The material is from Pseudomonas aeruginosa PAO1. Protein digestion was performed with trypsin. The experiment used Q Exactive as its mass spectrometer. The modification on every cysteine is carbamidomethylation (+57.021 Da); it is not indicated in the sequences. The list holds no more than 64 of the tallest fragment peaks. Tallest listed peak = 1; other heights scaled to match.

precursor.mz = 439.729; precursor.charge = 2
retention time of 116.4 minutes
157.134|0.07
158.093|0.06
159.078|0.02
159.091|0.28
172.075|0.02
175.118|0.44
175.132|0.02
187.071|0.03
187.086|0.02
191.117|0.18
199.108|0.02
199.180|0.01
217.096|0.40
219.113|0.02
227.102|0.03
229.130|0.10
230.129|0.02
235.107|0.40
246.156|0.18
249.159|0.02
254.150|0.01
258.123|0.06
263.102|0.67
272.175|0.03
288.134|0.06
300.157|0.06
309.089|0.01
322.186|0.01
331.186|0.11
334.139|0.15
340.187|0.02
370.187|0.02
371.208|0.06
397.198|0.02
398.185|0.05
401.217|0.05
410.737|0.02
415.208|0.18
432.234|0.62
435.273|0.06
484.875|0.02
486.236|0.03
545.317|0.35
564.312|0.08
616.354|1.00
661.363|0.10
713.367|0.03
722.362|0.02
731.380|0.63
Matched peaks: [(616.354, "y5+"), (263.102, "b2+"), (731.380, "y6+"), (432.234, "y3+"), (175.118, "y1+"), (235.107, "a2+"), (545.317, "y4+"), (159.091, "imm. W"), (246.156, "y2+"), (415.208, "y3-NH3+"), (334.139, "b3+"), (229.130, "y2-NH3+"), (258.123, "internal WA"), (158.093, "y1-NH3+"), (371.208, "internal ALW"), (713.367, "y6-H2O+"), (486.236, "internal DALW"), (187.071, "internal DA"), (230.129, "internal WA-CO"), (159.078, "internal DA-CO")]
Proposed sequence: FDALWAR
How sure: 0.99
Runners-up: none close
PTMs: none
Formula: C42H59N11O10
Monoisotopic mass: 877.4446 Da
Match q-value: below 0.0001
Species: Pseudomonas aeruginosa
Order not shown by the fragments: none